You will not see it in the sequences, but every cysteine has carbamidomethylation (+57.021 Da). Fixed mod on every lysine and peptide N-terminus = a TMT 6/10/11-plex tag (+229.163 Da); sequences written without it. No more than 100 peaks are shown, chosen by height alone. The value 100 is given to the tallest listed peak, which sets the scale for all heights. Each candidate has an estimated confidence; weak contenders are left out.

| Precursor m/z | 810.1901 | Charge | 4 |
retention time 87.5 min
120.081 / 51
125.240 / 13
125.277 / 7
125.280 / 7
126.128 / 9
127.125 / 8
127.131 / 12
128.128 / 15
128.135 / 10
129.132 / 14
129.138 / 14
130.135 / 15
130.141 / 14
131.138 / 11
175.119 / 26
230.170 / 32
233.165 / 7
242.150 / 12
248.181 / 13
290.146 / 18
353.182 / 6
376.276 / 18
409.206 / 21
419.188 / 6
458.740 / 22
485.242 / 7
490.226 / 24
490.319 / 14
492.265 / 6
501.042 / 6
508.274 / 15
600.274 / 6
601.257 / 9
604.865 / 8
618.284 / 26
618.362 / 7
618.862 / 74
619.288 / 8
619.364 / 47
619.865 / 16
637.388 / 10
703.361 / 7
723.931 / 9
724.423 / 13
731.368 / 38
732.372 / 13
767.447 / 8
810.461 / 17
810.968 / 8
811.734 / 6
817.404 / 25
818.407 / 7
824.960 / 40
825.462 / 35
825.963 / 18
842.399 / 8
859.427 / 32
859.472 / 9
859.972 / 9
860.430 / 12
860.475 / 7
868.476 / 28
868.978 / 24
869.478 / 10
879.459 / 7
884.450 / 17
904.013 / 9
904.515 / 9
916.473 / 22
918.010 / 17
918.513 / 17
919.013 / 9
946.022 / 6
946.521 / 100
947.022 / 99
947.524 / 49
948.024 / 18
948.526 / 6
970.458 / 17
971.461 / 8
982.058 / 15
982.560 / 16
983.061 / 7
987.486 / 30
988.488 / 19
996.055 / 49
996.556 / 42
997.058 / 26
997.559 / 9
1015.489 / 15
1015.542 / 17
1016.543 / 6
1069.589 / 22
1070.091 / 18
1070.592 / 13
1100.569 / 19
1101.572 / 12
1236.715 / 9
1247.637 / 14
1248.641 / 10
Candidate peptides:
1. CQFTLKPLSDSVGVFLQQLQAEDR [firm, 99%]
Modified residues: only the fixed ones
Error: +1.3 ppm
Share of listed intensity explained: 78%
Backbone bonds with an ion: 18 of 23
From protein: Calcium uniporter protein (mcu, A0A8C5AEN3)
Location: 212-235
Neutral mass: 3236.731 Da
Ion assignments: [(120.081, "immonium F"), (126.128, "reporter ion"), (127.125, "reporter ion"), (127.131, "reporter ion"), (128.128, "reporter ion"), (128.135, "reporter ion"), (129.132, "reporter ion"), (129.138, "reporter ion"), (130.135, "reporter ion"), (130.141, "reporter ion"), (131.138, "reporter ion"), (175.119, "y1"), (230.170, "whole tag"), (242.150, "int. LQ"), (290.146, "y2"), (419.188, "y3"), (485.242, "y8-H2O^2"), (490.226, "y4"), (600.274, "y5-H2O"), (601.257, "y5-NH3"), (618.284, "y5"), (618.862, "b6^2"), (619.288, "y5 M+1"), (619.364, "b6^2 M+1"), (619.865, "b6^2 M+2"), (723.931, "b8^2"), (731.368, "y6"), (732.372, "y6 M+1"), (767.447, "b9^2"), (824.960, "b10^2"), (825.462, "b10^2 M+1"), (825.963, "b10^2 M+2"), (842.399, "y7-NH3"), (859.427, "y7"), (859.472, "b11-H2O^2"), (859.972, "b11-H2O^2 M+1"), (860.430, "y7 M+1"), (860.475, "b11-H2O^2 M+2"), (868.476, "b11^2"), (868.978, "b11^2 M+1"), (869.478, "b11^2 M+2"), (879.459, "b5"), (918.010, "b12^2"), (918.513, "b12^2 M+1"), (919.013, "b12^2 M+2"), (946.521, "b13^2"), (947.022, "b13^2 M+1"), (947.524, "b13^2 M+2"), (948.024, "b13^2 M+3"), (970.458, "y8-NH3"), (971.461, "y8-NH3 M+1"), (987.486, "y8"), (988.488, "y8 M+1"), (996.055, "b14^2"), (996.556, "b14^2 M+1"), (997.058, "b14^2 M+2"), (997.559, "b14^2 M+3"), (1069.589, "b15^2"), (1070.091, "b15^2 M+1"), (1070.592, "b15^2 M+2"), (1100.569, "y9"), (1101.572, "y9 M+1"), (1236.715, "b6"), (1247.637, "y10"), (1248.641, "y10 M+1")]

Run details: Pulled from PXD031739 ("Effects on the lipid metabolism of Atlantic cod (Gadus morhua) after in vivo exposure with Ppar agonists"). Sample from Gadus morhua. The enzyme used for digestion was trypsin. Run on Q Exactive, fragmented with HCD.